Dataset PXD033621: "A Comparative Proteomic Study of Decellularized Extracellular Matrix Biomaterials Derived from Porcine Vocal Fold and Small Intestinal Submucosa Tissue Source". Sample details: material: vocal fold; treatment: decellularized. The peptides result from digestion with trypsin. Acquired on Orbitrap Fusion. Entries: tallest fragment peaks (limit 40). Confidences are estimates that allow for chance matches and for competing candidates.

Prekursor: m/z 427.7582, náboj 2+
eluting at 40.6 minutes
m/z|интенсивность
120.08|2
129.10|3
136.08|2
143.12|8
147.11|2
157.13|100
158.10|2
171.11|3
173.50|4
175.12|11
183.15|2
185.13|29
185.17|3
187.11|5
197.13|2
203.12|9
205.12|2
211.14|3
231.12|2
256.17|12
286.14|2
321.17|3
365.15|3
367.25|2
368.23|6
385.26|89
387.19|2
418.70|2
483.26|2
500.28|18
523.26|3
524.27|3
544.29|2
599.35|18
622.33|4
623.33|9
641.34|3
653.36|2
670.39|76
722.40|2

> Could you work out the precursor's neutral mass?
It comes to 853.502 Da, via (m/z − 1.00728) × 2.

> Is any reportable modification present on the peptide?
No.

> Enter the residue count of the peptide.
Its length is 8 residues.

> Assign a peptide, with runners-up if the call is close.
1) AIAVDPIR - 98%

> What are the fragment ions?
157.13 (a2); 385.26 (y3); 670.39 (y6); 185.13 (b2); 500.28 (y4); 599.35 (y5); 256.17 (b3); 175.12 (y1); 143.12 (internal-AV-CO); 368.23 (y3-NH3); 171.11 (internal-AV); 211.14 (internal-PI); 483.26 (y4-NH3); 367.25 (y3-H2O); 183.15 (internal-PI-CO); 653.36 (y6-NH3); 286.14 (internal-AVD)

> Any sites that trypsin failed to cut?
There are none.

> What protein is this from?
Nidogen-2 (NID2, A0A8D1KR58), residues 1249 to 1256 (shared; other genes: 40).

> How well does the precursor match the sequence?
Theoretical m/z 427.7584; mass error -0.4 ppm.